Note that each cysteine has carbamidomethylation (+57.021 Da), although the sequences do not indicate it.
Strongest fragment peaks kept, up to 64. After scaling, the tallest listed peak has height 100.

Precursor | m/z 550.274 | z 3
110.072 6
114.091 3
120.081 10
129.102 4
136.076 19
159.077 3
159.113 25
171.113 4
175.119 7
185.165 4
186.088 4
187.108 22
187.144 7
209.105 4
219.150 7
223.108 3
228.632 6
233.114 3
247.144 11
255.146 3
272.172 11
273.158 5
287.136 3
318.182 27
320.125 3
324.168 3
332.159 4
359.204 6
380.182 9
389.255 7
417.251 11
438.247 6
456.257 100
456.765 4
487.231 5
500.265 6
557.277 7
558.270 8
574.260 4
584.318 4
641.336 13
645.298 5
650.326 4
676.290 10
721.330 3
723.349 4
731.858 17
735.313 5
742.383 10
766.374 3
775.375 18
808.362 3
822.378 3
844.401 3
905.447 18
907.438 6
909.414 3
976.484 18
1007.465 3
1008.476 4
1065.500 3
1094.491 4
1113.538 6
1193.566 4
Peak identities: 110.072 imm(H), 136.076 imm(Y), 159.077 internal TG, 159.113 a2, 175.119 y1, 186.088 internal GQ, 187.108 b2, 209.105 internal HA, 228.632 y4^2, 255.146 y2-NH3, 272.172 y2, 287.136 internal TGQ, 324.168 internal SVH, 332.159 b3-H2O, 359.204 y3, 438.247 y4-H2O, 456.257 y4, 487.231 internal YSVH, 557.277 y10^2, 584.318 y5, 641.336 y6, 650.326 y12^2, 723.349 y13-NH3^2, 731.858 y13^2, 742.383 y7, 766.374 y14-H2O^2, 775.375 y14^2, 905.447 y8, 907.438 b8, 976.484 y9, 1008.476 b9, 1065.500 b10, 1113.538 y10, 1193.566 b11
Best candidate: VSYSVHAYTGQPSPR
Estimated confidence: 0.99
Other contenders: n/a
PTMs: none | Calculated mass: 1647.8005 Da | Bond coverage: 13 of 14 | Protein match: Mitotic interactor and substrate of PLK1 (MISP, Q8IVT2) | Protein positions: 66-80

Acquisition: The sample material stems from Homo sapiens. Fragmentation technique: HCD.